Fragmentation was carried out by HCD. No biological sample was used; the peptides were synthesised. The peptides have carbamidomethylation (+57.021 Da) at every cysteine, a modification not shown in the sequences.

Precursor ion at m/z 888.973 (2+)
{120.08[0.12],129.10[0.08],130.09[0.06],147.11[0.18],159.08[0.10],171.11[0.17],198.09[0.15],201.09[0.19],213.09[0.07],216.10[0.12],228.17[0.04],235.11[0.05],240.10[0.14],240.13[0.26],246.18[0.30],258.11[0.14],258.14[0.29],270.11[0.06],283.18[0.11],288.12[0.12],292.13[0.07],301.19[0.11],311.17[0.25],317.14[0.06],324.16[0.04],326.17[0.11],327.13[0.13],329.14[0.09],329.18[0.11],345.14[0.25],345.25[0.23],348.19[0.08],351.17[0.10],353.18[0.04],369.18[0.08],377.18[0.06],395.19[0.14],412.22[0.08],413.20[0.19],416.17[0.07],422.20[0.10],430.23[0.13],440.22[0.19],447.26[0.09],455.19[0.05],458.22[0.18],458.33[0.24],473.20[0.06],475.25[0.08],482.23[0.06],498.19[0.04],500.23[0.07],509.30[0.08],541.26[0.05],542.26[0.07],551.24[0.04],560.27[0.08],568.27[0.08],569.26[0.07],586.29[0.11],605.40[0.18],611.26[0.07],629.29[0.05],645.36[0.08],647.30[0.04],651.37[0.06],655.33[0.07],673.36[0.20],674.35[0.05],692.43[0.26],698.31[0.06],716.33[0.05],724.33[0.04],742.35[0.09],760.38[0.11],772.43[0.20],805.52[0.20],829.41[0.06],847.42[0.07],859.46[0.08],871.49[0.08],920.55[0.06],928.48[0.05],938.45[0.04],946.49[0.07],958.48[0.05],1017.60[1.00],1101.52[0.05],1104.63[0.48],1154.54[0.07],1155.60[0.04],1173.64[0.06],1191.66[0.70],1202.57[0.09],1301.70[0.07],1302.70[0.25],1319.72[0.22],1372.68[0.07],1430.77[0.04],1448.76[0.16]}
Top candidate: LGSAEQSSPDLSFLVVK [confident]
Calculated monoisotopic mass: 1775.9305 Da
Explained intensity: 74%
Observed mass: 1775.931 Da
Order taken from the database: L1-G2
Annotation: y1 147.11 | y2 246.18 | y3 345.25 | y4 458.33 | y5 605.40 | y6 692.43 | y7 805.52 | y8 920.55 | y9 1017.60 | y9^2 509.30 | y10 1104.63 | y11 1191.66 | y12 1319.72 | y13 1448.76 | b2 171.11 | b3 258.14 | b4 329.18 | b5 458.22 | b6 586.29 | y1-H2O 129.10 | y1-NH3 130.09 | y2-H2O 228.17 | y12-H2O 1301.70 | y12-NH3 1302.70 | b3-H2O 240.13 | b4-H2O 311.17 | b5-H2O 440.22 | b6-H2O 568.27 | b6-NH3 569.26 | b12-H2O 1154.54 | a4 301.19 | a5 430.23 | int(SA) 159.08 | int(QS-H2O) 198.09 | int(AE) 201.09 | int(PD) 213.09 | int(QS) 216.10 | int(SF) 235.11 | int(EQ-H2O) 240.10 | int(EQ) 258.11 | int(SAE-H2O) 270.11 | int(SAE) 288.12 | int(PDL) 326.17 | int(EQS-H2O) 327.13 | int(AEQ) 329.14 | int(EQS) 345.14 | int(LSF) 348.19 | int(SPDL) 413.20 | int(SAEQ) 416.17 | int(SFLV) 447.26 | int(PDLSFL) 673.36 | imm F 120.08